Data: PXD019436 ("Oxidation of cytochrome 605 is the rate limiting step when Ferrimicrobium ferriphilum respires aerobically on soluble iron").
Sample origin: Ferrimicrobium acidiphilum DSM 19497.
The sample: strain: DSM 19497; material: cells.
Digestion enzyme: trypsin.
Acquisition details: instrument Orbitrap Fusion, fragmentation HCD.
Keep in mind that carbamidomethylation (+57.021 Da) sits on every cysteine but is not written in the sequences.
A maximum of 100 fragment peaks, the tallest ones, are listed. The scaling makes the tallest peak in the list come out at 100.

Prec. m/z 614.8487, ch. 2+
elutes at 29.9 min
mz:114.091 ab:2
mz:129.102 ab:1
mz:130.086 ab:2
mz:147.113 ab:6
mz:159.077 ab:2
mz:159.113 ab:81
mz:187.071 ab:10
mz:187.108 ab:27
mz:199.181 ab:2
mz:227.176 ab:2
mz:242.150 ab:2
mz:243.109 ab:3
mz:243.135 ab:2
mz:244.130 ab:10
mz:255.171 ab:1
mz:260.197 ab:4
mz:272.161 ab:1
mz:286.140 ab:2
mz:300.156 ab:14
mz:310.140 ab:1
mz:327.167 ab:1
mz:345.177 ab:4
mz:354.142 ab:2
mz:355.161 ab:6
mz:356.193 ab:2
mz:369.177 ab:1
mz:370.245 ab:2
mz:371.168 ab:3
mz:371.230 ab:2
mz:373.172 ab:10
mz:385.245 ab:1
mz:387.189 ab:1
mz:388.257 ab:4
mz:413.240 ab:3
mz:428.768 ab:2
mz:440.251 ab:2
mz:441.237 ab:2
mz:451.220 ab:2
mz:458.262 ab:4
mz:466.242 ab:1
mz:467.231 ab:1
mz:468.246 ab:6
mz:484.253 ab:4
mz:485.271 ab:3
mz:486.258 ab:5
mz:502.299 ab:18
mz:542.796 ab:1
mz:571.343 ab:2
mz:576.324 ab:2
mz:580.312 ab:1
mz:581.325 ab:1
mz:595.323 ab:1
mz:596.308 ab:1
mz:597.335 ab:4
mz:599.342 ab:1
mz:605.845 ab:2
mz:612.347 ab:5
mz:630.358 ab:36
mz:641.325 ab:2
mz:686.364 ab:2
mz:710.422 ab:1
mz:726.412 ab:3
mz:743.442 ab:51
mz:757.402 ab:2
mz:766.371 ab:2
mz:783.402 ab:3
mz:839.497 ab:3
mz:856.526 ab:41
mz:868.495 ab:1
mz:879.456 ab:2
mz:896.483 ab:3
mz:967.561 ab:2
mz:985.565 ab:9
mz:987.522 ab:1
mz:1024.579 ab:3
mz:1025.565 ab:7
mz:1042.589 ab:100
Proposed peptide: SVGELIQNQLK
Certainty: secure
Chemical formula: C53H93N15O18
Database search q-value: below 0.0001
Protein match: DNA-directed RNA polymerase subunit beta (rpoB, A0A0D8FWV3)
Location: 345-355
Species: Ferrimicrobium acidiphilum
Measured neutral mass: 1227.683 Da
Residues the ladder does not order: S1-V2
Peak labels:
y9	1042.589
a2	159.113
y6	743.442
y7	856.526
y5	630.358
b2	187.108
y4	502.299
int. GEL	300.156
b3	244.130
int. GE	187.071
b4	373.172
y8	985.565
y9-NH3	1025.565
b5-H2O	468.246
b4-H2O	355.161
y1	147.113
b5	486.258
a4	345.177
int. IQNQ	484.253
y2	260.197
y3	388.257
a5	458.262
y4-NH3	485.271
y9-H2O	1024.579
int. QN	243.109
int. QNQ	371.168
y6-NH3	726.412
y7-NH3	839.497
int. GELI	413.240
y8-H2O	967.561
int. VGE	286.140
int. GE-CO	159.077
int. LI	227.176
y3-NH3	371.230
a6	571.343
y7^2	428.768
int. LI-CO	199.181
p-H2O^2	605.845
y1-NH3	130.086
int. IQ	242.150
int. IQN	356.193
y3-H2O	370.245
int. EL	243.135
y1-H2O	129.102
b6-H2O	581.325
b6	599.342